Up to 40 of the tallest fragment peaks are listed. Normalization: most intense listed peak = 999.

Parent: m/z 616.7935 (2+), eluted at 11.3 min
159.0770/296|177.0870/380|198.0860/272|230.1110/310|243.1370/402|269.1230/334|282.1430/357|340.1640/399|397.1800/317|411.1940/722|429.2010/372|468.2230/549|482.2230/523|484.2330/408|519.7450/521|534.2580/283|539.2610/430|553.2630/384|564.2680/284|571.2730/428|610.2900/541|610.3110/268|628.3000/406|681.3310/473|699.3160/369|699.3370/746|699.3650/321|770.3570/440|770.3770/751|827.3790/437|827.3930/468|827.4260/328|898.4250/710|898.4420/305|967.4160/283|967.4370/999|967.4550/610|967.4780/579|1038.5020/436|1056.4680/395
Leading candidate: EGLEAAGAAGASAAS (very high)
PTMs: none
Theoretical neutral mass: 1231.5681 Da
Share of listed intensity explained: 54%
Protein: Transmembrane protein adipocyte-associated 1 (TPRA1, Q86W33)
Protein positions: 318-332
Interpreted peaks: 159.0770 [a2], 177.0870 [y2], 230.1110 [y3-H2O], 243.1370 [int LE], 282.1430 [b3-H2O], 411.1940 [b4-H2O], 429.2010 [b4], 482.2230 [b5-H2O], 534.2580 [y7], 553.2630 [b6-H2O], 571.2730 [b6], 610.2900 [b7-H2O], 628.3000 [b7], 681.3310 [b8-H2O], 699.3370 [b8], 770.3770 [b9], 827.3930 [b10], 898.4250 [b11], 967.4550 [b12-H2O], 1038.5020 [b13-H2O]

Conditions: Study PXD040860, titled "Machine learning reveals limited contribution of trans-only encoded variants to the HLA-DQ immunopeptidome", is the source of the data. Taxonomy: Homo sapiens. HLA-DQ-bound peptides were purified with an HLA-DQ-specific antibody from 16 HLA-homozygous B lymphoblastoid cell lines covering 14 frequent HLA-DQ molecules. The data were used to train and evaluate a peptide presentation predictor and to test whether trans-only HLA-DQ alpha/beta variants contribute to the HLA-DQ immunopeptidome. Each cell line's eluate was fractionated by reversed-phase HPLC, and each fraction was run separately. The sample: run type: fraction series; strain: IHW09090; material: HLA-homozygous B lymphoblastoid cells; medium: RPMI with 15% fetal bovine serum and sodium pyruvate; extract: HLA-DQ-bound peptides (SPVL3 antibody affinity eluate); fraction: RP-HPLC fraction 16. No protease step here; the peptides were measured undigested. Mass spectrometer: TripleTOF 5600.